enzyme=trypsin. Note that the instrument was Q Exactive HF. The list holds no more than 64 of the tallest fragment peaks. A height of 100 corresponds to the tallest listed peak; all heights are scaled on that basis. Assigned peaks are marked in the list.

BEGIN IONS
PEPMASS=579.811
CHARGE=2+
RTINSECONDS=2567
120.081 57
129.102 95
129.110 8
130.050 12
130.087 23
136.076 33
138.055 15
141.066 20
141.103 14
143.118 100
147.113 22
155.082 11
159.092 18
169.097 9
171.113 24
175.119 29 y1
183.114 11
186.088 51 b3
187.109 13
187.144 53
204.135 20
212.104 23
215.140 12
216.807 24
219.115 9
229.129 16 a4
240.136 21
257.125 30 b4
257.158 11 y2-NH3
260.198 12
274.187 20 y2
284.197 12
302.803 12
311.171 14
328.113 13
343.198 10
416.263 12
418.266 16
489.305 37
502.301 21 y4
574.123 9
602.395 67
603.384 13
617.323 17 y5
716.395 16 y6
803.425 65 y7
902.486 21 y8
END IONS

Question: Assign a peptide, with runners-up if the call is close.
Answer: GGAAVSVDVEVR
Probability correct: 99%

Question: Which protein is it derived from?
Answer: Uncharacterized protein KIAA0754 (IFM53868_05435, A0ABQ1AUH6, Aspergillus udagawae), residues 320 to 331; the same sequence is also encoded elsewhere (other genes: 3).